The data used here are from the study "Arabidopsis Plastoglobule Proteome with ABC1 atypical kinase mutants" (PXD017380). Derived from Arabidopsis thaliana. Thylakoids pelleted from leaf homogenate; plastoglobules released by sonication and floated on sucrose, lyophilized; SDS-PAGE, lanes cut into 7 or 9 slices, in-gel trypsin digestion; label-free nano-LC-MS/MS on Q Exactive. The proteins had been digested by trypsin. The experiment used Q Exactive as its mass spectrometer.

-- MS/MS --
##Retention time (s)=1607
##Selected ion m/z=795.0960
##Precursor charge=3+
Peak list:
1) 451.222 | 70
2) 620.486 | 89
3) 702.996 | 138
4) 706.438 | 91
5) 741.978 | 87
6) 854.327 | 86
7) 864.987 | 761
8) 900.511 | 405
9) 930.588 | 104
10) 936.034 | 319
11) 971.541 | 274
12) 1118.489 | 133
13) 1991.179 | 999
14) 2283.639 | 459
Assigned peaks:
y9	930.59
y17 2+	864.99
y18 2+	900.51
y19 2+	936.03
y20 2+	971.54
Candidates:
1. DSPAAAAAPDGATATK(cam)PKPPPIGPK	less likely
Precursor neutral mass: 2382.266 Da